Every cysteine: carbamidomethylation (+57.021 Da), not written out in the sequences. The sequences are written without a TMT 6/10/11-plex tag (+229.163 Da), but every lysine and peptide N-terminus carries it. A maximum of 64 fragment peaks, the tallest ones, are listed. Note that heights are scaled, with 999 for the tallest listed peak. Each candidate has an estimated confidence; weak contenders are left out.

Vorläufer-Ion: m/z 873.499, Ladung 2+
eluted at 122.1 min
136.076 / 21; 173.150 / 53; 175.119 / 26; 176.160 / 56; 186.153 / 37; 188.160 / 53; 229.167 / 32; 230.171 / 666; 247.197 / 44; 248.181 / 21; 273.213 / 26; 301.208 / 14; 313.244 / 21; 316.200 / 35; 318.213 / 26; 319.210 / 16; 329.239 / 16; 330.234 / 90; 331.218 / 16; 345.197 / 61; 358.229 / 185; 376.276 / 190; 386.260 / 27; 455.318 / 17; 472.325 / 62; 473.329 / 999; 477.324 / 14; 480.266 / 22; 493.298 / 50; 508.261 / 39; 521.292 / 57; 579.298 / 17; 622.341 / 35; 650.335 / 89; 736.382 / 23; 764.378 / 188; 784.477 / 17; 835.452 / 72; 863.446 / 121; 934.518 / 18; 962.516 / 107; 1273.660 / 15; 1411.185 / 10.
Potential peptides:
  QYENVVPVDPK 0.99
Chemical formula: C74[13C]8H130N16[15N]2O23
Bond coverage: 8 of 10
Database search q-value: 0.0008
Neutral mass: 1744.983 Da
Annotated peaks:
136.076 / 21 = imm. Y; 173.150 / 53 = unknown; 175.119 / 26 = unknown; 176.160 / 56 = unknown; 186.153 / 37 = unknown; 188.160 / 53 = unknown; 229.167 / 32 = unknown; 230.171 / 666 = whole tag; 247.197 / 44 = unknown; 248.181 / 21 = unknown; 273.213 / 26 = unknown; 301.208 / 14 = unknown; 313.244 / 21 = unknown; 316.200 / 35 = unknown; 318.213 / 26 = unknown; 319.210 / 16 = unknown; 329.239 / 16 = unknown; 330.234 / 90 = a1; 331.218 / 16 = unknown; 345.197 / 61 = unknown; 358.229 / 185 = b1; 376.276 / 190 = y1; 386.260 / 27 = unknown; 455.318 / 17 = y2-H2O; 472.325 / 62 = unknown; 473.329 / 999 = y2; 477.324 / 14 = unknown; 480.266 / 22 = unknown; 493.298 / 50 = a2; 508.261 / 39 = unknown; 521.292 / 57 = b2; 579.298 / 17 = unknown; 622.341 / 35 = a3; 650.335 / 89 = b3; 736.382 / 23 = a4; 764.378 / 188 = b4; 784.477 / 17 = y5; 835.452 / 72 = a5; 863.446 / 121 = b5; 934.518 / 18 = a6; 962.516 / 107 = b6; 1273.660 / 15 = b9; 1411.185 / 10 = unknown.

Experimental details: Material from Emiliania huxleyi was analysed. The digestion used trypsin. How were the spectra acquired? On Q Exactive HF, using HCD.